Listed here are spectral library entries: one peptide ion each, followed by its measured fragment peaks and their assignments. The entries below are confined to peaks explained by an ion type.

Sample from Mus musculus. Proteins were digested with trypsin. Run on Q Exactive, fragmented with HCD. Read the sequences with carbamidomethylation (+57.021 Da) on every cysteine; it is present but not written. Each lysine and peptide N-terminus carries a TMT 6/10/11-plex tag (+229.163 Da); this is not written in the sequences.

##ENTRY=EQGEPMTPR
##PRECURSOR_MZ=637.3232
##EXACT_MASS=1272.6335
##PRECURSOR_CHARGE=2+
m/z (Th)	Abundance	Annotation
112.087	99	imm. R-NH3
158.092	87	y1-NH3+
175.119	247	y1+
230.170	999	intact tag
255.145	332	y2-NH3+
272.172	160	y2+
331.217	135	a1+
359.211	162	b1+
487.271	90	b2+
544.292	89	b3+
601.312	380	y5+
645.339	135	a4+
673.334	539	b4+
901.425	106	b6+
915.431	101	y8+
ID confidence: 99%

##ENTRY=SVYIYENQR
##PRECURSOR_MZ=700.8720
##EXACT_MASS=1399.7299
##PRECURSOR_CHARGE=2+
m/z (Th)	Abundance	Annotation
101.071	121	imm. Q
102.055	150	imm. E
112.087	124	imm. R-NH3
136.075	596	imm. Y
158.092	164	y1-NH3+
175.119	765	y1+
230.170	999	intact tag
243.108	106	internal NQ
249.159	75	internal YI-CO
263.138	61	internal VY
277.154	81	internal YI
286.151	140	y2-NH3+
289.207	157	a1+
293.113	99	internal YE
303.177	97	y2+
317.202	509	b1+
388.275	199	a2+
398.259	56	b2-H2O+
400.193	184	y3-NH3+
416.270	366	b2+
417.220	347	y3+
546.262	56	y4+
551.338	80	a3+
579.333	711	b3+
664.422	120	a4+
692.298	61	y5-NH3+
692.417	658	b4+
709.326	125	y5+
822.409	141	y6+
855.481	233	b5+
984.523	172	b6+
985.472	255	y7+
1084.540	189	y8+
1098.568	51	b7+
ID confidence: 99%